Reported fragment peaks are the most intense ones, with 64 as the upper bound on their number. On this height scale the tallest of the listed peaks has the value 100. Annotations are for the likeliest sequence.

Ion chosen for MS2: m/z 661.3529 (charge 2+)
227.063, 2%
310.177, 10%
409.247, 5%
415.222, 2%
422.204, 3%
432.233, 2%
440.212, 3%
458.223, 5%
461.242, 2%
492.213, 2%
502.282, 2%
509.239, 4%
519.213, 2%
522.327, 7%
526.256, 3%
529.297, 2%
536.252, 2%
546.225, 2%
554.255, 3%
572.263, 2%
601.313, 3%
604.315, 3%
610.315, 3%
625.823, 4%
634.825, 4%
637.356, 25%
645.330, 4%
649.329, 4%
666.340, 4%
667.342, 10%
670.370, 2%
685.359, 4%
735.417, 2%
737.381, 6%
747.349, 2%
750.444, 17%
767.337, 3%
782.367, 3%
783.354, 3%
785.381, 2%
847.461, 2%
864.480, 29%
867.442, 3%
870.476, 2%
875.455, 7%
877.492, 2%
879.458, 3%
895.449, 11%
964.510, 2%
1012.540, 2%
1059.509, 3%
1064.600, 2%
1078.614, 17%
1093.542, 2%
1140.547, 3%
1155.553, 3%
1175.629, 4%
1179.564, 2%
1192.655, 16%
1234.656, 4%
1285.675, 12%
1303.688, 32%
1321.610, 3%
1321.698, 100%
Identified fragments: 310.177 -> y2 +YK, 409.247 -> y3 +V, 522.327 -> y4 +L, 637.356 -> y5 +D, 750.444 -> y6 +I, 864.480 -> y7 +N, 1078.614 -> y8 +K(+86.04), 1192.655 -> y9 +N, 458.223 -> b3 +ENK(+86.04), 572.263 -> b4 +N, 685.359 -> b5 +I, 1012.540 -> b8 +DLV, 847.461 -> y7-NH3, 1175.629 -> y9-NH3, 227.063 -> b2-NH3, 440.212 -> b3-H2O, 554.255 -> b4-H2O, 667.342 -> b5-H2O, 782.367 -> b6-H2O, 783.354 -> b6-NH3, 895.449 -> b7-H2O, 1321.698 -> precursor
Leading candidate: ENK(+86.04)NIDLVYK
Posterior probability: 90%
PTMs: hydroxyisobutyrylation on K3
Formula: C59H96N14O20
Theoretical neutral mass: 1320.6925 Da
Matched intensity: 63%
Cleavages seen: 8 of 9
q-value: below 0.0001
From protein: Cytoplasmic dynein 1 light intermediate chain 1 (Dync1li1, Q8R1Q8)
Organism: Mus musculus
Residues whose order the peaks leave open: Y9-K10

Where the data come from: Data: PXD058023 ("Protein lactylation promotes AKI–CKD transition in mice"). The sample derives from Mus musculus. Recorded for this sample: material: kidney. Proteins were proteolysed with trypsin. Recorded on timsTOF Pro. Processing: isotope clusters collapsed and converted to charge 1; other peaks left as measured.